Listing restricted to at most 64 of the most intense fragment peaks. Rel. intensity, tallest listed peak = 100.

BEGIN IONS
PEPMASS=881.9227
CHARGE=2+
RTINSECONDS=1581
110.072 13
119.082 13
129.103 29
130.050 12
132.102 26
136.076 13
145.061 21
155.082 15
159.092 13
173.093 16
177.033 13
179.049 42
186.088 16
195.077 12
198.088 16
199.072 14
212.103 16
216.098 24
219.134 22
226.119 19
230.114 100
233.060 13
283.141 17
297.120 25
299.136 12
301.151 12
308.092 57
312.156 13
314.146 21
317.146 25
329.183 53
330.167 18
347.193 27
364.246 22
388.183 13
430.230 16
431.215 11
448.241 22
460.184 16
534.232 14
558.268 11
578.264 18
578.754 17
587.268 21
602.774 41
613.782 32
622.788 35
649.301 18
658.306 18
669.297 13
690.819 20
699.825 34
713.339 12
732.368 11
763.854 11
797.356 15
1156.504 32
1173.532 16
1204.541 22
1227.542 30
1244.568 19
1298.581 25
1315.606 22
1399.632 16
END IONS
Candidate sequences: {"QGQYVHTGSSGAAATQSL": 0.99}
PTMs: none
Elemental formula: C73H115N23O28
Calculated monoisotopic mass: 1761.8282 Da
Matched intensity: 71%
Protein match: Fructose-bisphosphate aldolase B (Aldob, Q91Y97)
Location: 340-357
Organism: Mus musculus
Observed mass: 1761.831 Da
Order taken from the database: Q1-G2, Y4-H6, T7-A12
Ion assignments: 132.102: y1 | 219.134: y2 | 347.193: y3 | 448.241: y4 | 186.088: b2 | 314.146: b3 | 713.339: b6 | 1173.532: b12 | 587.268: b12(2+) | 1244.568: b13 | 622.788: b13(2+) | 1315.606: b14 | 658.306: b14(2+) | 329.183: y3-18 | 330.167: y3-17 | 430.230: y4-18 | 431.215: y4-17 | 297.120: b3-17 | 460.184: b4-17 | 558.268: b5-18 | 797.356: b7-17 | 1156.504: b12-17 | 578.264: b12-18(2+) | 578.754: b12-17(2+) | 1227.542: b13-17 | 613.782: b13-18(2+) | 1298.581: b14-17 | 649.301: b14-18(2+) | 1399.632: b15-17 | 699.825: b15-18(2+) | 763.854: b16-18(2+) | 145.061: internal-GS | 155.082: internal-AT-18 | 173.093: internal-AT | 198.088: internal-QS-18 | 212.103: internal-TQ-18 | 216.098: internal-QS | 230.114: internal-TQ | 283.141: internal-ATQ-18 | 299.136: internal-TQS-18 | 301.151: internal-ATQ | 317.146: internal-TQS | 388.183: internal-ATQS | 110.072: immonium H | 136.076: immonium Y

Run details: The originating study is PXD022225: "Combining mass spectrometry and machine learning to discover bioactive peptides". Origin (species): Mus musculus. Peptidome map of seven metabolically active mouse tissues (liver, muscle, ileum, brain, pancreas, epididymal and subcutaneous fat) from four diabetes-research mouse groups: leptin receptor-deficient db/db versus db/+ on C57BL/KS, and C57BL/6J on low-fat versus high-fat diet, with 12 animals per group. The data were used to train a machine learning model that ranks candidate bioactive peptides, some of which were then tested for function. Recorded for this sample: material: liver; strain: C57BL/KS; genotype: Lepr db/+; health: lean control; time: age 15 weeks. Digestion protocol: none (no protease). Fragmented by HCD.